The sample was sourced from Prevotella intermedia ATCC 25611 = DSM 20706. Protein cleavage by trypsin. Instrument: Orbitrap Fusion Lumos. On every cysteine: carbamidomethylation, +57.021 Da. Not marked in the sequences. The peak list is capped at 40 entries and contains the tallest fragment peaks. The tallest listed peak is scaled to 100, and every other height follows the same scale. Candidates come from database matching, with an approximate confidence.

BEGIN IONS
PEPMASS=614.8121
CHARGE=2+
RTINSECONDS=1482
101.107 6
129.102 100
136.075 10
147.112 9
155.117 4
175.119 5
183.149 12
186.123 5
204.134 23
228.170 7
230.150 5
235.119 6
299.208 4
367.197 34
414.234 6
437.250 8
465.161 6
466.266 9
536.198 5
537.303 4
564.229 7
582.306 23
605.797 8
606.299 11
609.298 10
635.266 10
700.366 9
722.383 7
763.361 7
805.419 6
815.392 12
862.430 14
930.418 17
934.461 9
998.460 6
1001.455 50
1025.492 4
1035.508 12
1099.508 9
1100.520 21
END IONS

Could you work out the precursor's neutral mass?
First m/z − 1.00728, then × 2: 1227.610 Da.

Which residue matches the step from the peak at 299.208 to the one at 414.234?
Gap: 115.026 | Match: asparagine (N) with deamidation | Residue mass: 115.027

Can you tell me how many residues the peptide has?
11 residues.

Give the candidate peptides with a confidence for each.
KVAN(deam)DYAVYGK
ID confidence: firm, 99%

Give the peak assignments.
101.107 -> a1 | 129.102 -> y1-H2O | 136.075 -> Imm-Y | 147.112 -> y1 | 186.123 -> y2-H2O | 204.134 -> y2 | 228.170 -> b2 | 299.208 -> b3 | 367.197 -> y3 | 414.234 -> b4 | 465.161 -> int AN(deam)DY | 466.266 -> y4 | 537.303 -> y5 | 606.299 -> precursor-NH3++ | 700.366 -> y6 | 763.361 -> b7 | 815.392 -> y7 | 862.430 -> b8 | 930.418 -> y8 | 1001.455 -> y9 | 1025.492 -> b9 | 1100.520 -> y10

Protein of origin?
Tetratricopeptide repeat protein (CUC04_04770, A0A2G9IG65), residues 269 to 279; the same sequence is also encoded elsewhere (other genes: 9).